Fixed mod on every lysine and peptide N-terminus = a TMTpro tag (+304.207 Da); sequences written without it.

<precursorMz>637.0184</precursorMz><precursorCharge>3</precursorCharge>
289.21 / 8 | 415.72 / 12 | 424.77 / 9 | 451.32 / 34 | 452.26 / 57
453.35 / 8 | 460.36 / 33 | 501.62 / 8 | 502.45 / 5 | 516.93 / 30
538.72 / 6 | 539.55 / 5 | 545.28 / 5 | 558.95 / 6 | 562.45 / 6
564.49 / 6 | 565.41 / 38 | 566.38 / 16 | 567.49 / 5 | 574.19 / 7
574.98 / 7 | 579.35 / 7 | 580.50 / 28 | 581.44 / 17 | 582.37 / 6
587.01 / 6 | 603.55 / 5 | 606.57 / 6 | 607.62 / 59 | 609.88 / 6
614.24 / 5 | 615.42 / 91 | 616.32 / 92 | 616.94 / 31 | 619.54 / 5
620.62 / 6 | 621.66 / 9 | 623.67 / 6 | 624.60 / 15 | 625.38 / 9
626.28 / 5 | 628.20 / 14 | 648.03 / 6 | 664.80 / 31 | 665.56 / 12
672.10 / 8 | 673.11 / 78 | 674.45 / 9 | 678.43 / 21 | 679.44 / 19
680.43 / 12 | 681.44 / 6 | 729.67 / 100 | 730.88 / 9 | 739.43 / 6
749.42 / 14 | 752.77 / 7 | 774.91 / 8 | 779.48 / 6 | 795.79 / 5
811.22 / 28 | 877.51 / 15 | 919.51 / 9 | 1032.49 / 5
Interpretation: ADANTAAIQAILYNR
How sure: high
Modifications: only the fixed ones; Chemical formula: C77[13C]7H138N22[15N]2O26; Precursor mass error: -2.9 ppm; Explained intensity: 58%; Backbone bonds with an ion: 9 of 14; Protein match: NADH-ubiquinone oxidoreductase chain 5 (MT-ND5, P03915); Protein positions: 162-176; Residues whose order the peaks leave open: A1-A3, N4-A6, N14-R15
Marked peaks:
y2 289.21
y3 452.26
y4 565.41
y5 678.43
y6 749.42
y7 877.51
y12^2 674.45
b3 562.45
b6^2 424.77
b7 919.51
b7^2 460.36
b8 1032.49
b8^2 516.93
b10^2 616.32
b11^2 673.11
b12^2 729.67
b13^2 811.22
b7-18^2 451.32
b10-18^2 607.62
y3 M+1 453.35
y4 M+1 566.38

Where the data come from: This one is from Homo sapiens. HEK293T cells were subjected to Torin1 treatment or withdrawal of single amino acids, and newly synthesized proteins were labelled with azidohomoalanine, enriched on streptavidin and quantified by TMTpro 16plex. Sample conditions: strain: HEK293T; material: cultured cells; extract: AHA-labelled newly synthesized proteins, streptavidin enrichment. enzyme=trypsin. Spectra were acquired by CID fragmentation; the instrument was Orbitrap Fusion Lumos. Fragments were measured at unit resolution, so match them within 0.5 m/z.